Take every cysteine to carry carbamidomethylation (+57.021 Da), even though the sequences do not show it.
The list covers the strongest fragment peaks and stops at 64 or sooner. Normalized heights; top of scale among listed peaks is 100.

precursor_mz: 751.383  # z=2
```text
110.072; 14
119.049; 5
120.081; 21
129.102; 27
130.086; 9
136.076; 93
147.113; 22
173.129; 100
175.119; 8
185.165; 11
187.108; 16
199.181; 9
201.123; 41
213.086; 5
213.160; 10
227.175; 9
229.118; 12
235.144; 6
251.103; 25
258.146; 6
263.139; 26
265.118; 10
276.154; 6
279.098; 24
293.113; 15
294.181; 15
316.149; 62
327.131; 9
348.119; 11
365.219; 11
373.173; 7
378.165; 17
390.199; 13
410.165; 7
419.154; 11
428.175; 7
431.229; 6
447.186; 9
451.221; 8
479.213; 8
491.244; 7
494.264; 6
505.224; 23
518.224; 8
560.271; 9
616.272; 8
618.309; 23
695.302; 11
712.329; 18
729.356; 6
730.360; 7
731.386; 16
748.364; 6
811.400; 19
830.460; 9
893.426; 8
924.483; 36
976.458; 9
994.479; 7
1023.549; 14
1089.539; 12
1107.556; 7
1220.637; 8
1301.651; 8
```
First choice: SIDYVLVW[Dioxidation]EAFK
Match confidence: high
Modifications: dioxidation on W8
Calculated mass: 1500.7500 Da
Share of listed intensity explained: 70%
Bonds covered: 10 of 11
Residues whose order the peaks leave open: S1-I2
Marked peaks:
120.081	immonium F
129.102	y1-18
130.086	y1-17
136.076	immonium Y
147.113	y1
173.129	a2
185.165	internal VL-28
201.123	b2
213.160	internal VL
229.118	internal ID
235.144	internal YV-28
251.103	internal DY-28
263.139	internal YV
279.098	internal DY
294.181	y2
316.149	b3
348.119	internal W[Dioxidation]E
365.219	y3
378.165	internal DYV
419.154	internal W[Dioxidation]EA
431.229	internal LVW[Dioxidation]
447.186	internal VW[Dioxidation]E
451.221	a4
479.213	b4
494.264	y4
518.224	internal VW[Dioxidation]EA
560.271	b5-18
695.302	y5-17
712.329	y5
811.400	y6
924.483	y7
1023.549	y8
1301.651	y10

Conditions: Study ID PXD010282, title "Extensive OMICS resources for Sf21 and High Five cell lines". The study covers Spodoptera frugiperda and Trichoplusia ni. Sample details: strain: Sf21; material: cells; extract: tryptic peptides, high pH reversed-phase prefractionated; method: MaxQuant Andromeda peak list, HCD FTMS. The protein sample was treated with trypsin for digestion. Charge deconvolution was applied to those fragments whose charge was readable.